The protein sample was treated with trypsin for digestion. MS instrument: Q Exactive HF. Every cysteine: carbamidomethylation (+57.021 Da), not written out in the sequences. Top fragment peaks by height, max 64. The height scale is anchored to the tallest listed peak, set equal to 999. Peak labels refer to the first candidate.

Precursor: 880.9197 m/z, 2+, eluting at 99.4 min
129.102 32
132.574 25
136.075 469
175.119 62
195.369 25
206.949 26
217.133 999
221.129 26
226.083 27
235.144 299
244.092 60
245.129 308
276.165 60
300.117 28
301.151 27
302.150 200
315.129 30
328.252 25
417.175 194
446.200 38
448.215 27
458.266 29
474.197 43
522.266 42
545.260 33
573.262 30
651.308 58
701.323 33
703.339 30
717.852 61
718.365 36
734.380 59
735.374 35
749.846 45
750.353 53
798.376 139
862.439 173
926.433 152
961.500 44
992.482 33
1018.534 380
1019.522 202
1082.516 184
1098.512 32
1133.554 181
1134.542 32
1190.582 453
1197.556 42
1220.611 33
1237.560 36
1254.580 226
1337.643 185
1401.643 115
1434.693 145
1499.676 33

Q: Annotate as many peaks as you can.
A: Y immonium (136.075), y1 (175.119), a2 (235.144), b2-18 (245.129), y2 (276.165), internal PFG (302.150), internal PFGN(+0.98) (417.175), y4-64 (458.266), internal PFGN(+0.98)G (474.197), y4 (522.266), internal PFGN(+0.98)GV (573.262), y5 (651.308), y12^2 (701.323), y13-64^2 (717.852), y6-64 (734.380), y13^2 (749.846), y13^2 M+1 (750.353), y6 (798.376), y7-64 (862.439), y7 (926.433), y8-64 (961.500), y9 (1082.516), y10-64 (1133.554), y10 (1197.556), y11-17 (1237.560), y11 (1254.580), y12-64 (1337.643), y12 (1401.643), y13-64 (1434.693)

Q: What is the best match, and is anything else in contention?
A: YVPFGN(+0.98)GVQFEM(+15.99)VTR
Probability: 99%

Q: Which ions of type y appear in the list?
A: y1, y2, y4, y5, y6, y7, y9, y10, y11, y12 and y13.